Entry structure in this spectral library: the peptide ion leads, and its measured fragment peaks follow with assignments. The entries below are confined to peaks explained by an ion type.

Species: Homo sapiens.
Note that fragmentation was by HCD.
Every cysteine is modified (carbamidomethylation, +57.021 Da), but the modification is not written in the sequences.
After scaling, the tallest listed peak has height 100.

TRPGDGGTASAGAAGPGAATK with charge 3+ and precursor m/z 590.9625
127.087 21 [int(PG-28)], 129.103 38 [y1-18],
147.113 25 [y1], 155.082 31 [int(PG)],
159.077 22 [int(GT)], 216.099 17 [int(GGT)],
226.119 22 [int(AGP)], 241.130 30 [b2-17],
248.161 16 [y2], 258.158 23 [b2],
319.197 22 [y3], 398.193 19 [b9-18^2],
441.707 22 [b10-18^2], 514.745 16 [b12^2],
527.256 31 [b5], 544.311 53 [y6],
601.331 100 [y7], 641.300 28 [b7],
672.369 69 [y8], 724.337 33 [b8-18],
742.346 33 [b8], 743.410 18 [y9],
785.390 22 [a9], 800.429 62 [y10],
813.391 29 [b9], 871.468 16 [y11],
882.408 39 [b10-18], 900.406 16 [b10]
Reliability: high

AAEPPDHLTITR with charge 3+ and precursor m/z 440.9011
110.071 22 [immonium H], 115.087 90 [a2],
143.081 79 [b2], 158.092 7 [y1-17],
173.092 8 [int(AE-28)], 175.119 31 [y1],
201.087 13 [int(AE)], 213.087 11 [int(PD)],
223.155 8 [int(HL-28)], 251.150 16 [int(HL)],
253.093 15 [int(DH)], 259.139 16 [y2-17],
276.166 23 [y2], 310.139 22 [int(PPD)],
350.145 16 [int(PDH)], 361.719 9 [y6-18^2],
370.724 51 [y6^2], 389.250 21 [y3],
428.238 15 [y7^2], 447.197 14 [int(PPDH)],
463.227 8 [int(PDHL)], 467.758 29 [y8-18^2],
476.763 54 [y8^2], 490.297 98 [y4],
516.286 12 [y9-18^2], 525.290 100 [y9^2],
580.806 13 [y10-18^2], 581.309 15 [y10-18^2+i],
603.381 73 [y5], 740.440 67 [y6],
855.466 22 [y7], 952.521 47 [y8]
Reliability: high